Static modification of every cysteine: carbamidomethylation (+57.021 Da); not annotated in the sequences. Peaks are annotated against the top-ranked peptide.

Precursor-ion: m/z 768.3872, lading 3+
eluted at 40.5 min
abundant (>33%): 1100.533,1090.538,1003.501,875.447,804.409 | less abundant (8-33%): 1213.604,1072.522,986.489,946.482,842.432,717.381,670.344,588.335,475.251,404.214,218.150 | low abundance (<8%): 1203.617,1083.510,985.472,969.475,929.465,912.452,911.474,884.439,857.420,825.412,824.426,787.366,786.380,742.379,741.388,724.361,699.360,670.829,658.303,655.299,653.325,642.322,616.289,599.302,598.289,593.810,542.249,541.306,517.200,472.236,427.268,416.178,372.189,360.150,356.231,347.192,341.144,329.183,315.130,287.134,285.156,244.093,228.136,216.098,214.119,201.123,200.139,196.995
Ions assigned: 218.15 = y2, 347.19 = y3, 404.21 = y4, 475.25 = y5, 588.34 = y6, 717.38 = y7, 804.41 = y8, 875.45 = y9, 946.48 = y10, 1003.50 = y11, 1090.54 = y12, 1203.62 = y13, 200.14 = b2, 427.27 = b5, 541.31 = b6, 741.39 = b8, 842.43 = b9, 929.47 = b10, 986.49 = b11, 1100.53 = b12, 201.12 = y2-NH3, 329.18 = y3-H2O, 699.36 = y7-H2O, 1072.52 = y12-H2O, 653.33 = b7-NH3, 724.36 = b8-NH3, 824.43 = b9-H2O, 825.41 = b9-NH3, 1083.51 = b12-NH3, 670.83 = b15-NH3²⁺, 214.12 = VN internal, 216.10 = SGA internal, 228.14 = NL internal, 244.09 = NE internal, 285.16 = AVN internal, 287.13 = SGAA internal, 315.13 = NEA internal, 356.23 = KGAV internal, 360.15 = TSGN internal, 372.19 = SGNL internal, 416.18 = NEAT internal
Matches: {"AKGAVNEATSGNLSGAASELAGEAK": "firm"}
Molecular formula: C94H159N29O38; Theoretical neutral mass: 2302.1401 Da; Matched intensity: 88%; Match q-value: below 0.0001; Source protein: LEA domain protein (SMACR_05938, A0A8S8ZK75); Observed mass: 2302.140 Da; Order not shown by the fragments: A1-K2, G3-V5, E7-A8, A24-K25

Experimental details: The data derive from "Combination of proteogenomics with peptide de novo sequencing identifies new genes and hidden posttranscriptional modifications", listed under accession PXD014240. Sample: Sordaria macrospora. Proteolysis: trypsin.